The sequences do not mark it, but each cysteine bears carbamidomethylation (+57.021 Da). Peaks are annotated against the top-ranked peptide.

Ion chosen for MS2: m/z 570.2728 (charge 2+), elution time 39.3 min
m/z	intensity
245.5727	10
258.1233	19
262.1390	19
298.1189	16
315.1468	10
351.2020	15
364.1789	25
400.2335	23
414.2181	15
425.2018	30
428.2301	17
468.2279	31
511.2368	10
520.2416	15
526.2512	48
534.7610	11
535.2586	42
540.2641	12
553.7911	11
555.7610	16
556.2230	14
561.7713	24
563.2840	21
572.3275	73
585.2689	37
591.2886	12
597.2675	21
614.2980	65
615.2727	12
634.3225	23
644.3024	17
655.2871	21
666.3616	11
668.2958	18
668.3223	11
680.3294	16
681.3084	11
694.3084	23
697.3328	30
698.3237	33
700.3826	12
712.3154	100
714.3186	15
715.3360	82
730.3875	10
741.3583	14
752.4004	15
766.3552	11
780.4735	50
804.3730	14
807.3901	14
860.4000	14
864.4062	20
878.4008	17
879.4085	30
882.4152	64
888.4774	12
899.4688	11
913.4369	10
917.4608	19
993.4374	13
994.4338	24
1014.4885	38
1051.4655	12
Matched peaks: no ion series assigned
Candidate sequences: no peptide assigned

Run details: The sample comes from Adineta vaga. Recorded for this sample: material: whole animal soluble protein extract. The protease here was trypsin. Data were collected on timsTOF Pro.